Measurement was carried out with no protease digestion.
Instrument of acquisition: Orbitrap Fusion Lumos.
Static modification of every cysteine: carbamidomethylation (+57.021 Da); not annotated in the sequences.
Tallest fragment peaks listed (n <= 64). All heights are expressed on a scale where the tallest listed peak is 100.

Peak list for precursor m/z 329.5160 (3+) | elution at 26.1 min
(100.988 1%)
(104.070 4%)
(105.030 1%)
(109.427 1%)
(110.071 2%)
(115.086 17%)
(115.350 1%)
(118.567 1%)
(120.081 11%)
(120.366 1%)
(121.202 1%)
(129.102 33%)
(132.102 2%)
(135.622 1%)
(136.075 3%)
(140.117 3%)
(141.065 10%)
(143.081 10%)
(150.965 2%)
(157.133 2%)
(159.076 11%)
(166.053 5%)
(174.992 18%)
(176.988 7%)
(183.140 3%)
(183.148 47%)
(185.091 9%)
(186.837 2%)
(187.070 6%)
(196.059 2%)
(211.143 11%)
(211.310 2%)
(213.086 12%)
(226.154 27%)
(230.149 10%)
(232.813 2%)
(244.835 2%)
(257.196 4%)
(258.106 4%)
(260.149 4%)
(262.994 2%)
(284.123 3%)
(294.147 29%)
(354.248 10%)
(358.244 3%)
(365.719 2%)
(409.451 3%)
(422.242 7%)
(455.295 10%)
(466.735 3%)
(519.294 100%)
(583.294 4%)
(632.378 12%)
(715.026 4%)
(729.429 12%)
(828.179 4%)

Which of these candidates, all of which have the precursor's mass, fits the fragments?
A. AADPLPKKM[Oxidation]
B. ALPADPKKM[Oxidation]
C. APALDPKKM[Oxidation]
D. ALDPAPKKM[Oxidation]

A = AADPLPKKM[Oxidation]. Counting the matched b and y ions gives 9 for A, 5 for B, 5 for C and 5 for D.

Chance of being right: 0.99
Labelled peaks:
| m/z | ion |
|---|---|
| 166.053 | y(1) |
| 294.147 | y(2) |
| 422.242 | y(3) |
| 519.294 | y(4) |
| 260.149 | y(4)^2 |
| 632.378 | y(5) |
| 729.429 | y(6) |
| 143.081 | b(2) |
| 258.106 | b(3) |
| 230.149 | y(2)-CH4SO |
| 358.244 | y(3)-CH4SO |
| 455.295 | y(4)-CH4SO |
| 115.086 | a(2) |
| 284.123 | internal ADP |
| 354.248 | internal PKK |